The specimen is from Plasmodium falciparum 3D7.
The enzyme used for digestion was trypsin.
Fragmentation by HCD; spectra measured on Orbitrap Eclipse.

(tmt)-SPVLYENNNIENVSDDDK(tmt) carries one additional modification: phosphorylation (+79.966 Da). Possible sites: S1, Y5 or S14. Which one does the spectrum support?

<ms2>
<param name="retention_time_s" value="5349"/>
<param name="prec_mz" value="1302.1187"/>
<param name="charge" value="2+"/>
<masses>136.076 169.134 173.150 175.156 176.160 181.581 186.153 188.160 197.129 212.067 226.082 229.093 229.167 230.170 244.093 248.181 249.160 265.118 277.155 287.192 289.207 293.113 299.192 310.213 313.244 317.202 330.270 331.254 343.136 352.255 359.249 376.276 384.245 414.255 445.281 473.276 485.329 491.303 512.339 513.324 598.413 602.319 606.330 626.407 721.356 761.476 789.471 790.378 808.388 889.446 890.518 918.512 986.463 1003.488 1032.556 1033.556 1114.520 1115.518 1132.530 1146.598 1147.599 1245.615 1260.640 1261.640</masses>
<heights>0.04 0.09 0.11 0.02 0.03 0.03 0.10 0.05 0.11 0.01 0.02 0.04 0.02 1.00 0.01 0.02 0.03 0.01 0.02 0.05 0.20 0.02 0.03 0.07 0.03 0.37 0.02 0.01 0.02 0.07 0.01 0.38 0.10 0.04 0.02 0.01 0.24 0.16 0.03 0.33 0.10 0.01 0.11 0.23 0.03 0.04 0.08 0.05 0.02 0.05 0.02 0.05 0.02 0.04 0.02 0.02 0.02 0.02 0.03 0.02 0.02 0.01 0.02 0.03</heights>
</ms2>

Checked against b5 at 789.471, b6 at 918.512 and b7 at 1032.556: S14 fits, no fit for Y5. Evidence: b1 at 317.202, b3 at 513.324 and b4 at 626.407. Fits S14. Does not fit S1. The modification sits at S14, so the peptide is (tmt)-SPVLYENNNIENVS(ph)DDDK(tmt).

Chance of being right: 0.99
Matched peaks: 136.076 (imm Y), 169.134 (int PV-CO), 197.129 (int PV), 226.082 (int EN-H2O), 229.093 (int NN), 230.170 (intact tag), 244.093 (int EN), 249.160 (int LY-CO), 265.118 (int YE-CO), 277.155 (int LY), 289.207 (a1), 293.113 (int YE), 310.213 (int PVL), 317.202 (b1), 343.136 (int NNN), 359.249 (y1-NH3), 376.276 (y1), 414.255 (b2), 473.276 (int PVLY), 485.329 (a3), 491.303 (y2), 513.324 (b3), 598.413 (a4), 602.319 (int PVLYE), 606.330 (y3), 626.407 (b4), 721.356 (y4), 761.476 (a5), 789.471 (b5), 790.378 (y5-H3PO4), 889.446 (y6-H3PO4), 890.518 (a6), 918.512 (b6), 1003.488 (y7-H3PO4), 1032.556 (b7), 1033.556 (b7 isotope), 1132.530 (y8-H3PO4), 1146.598 (b8), 1147.599 (b8 isotope), 1245.615 (y9-H3PO4), 1260.640 (b9), 1261.640 (b9 isotope)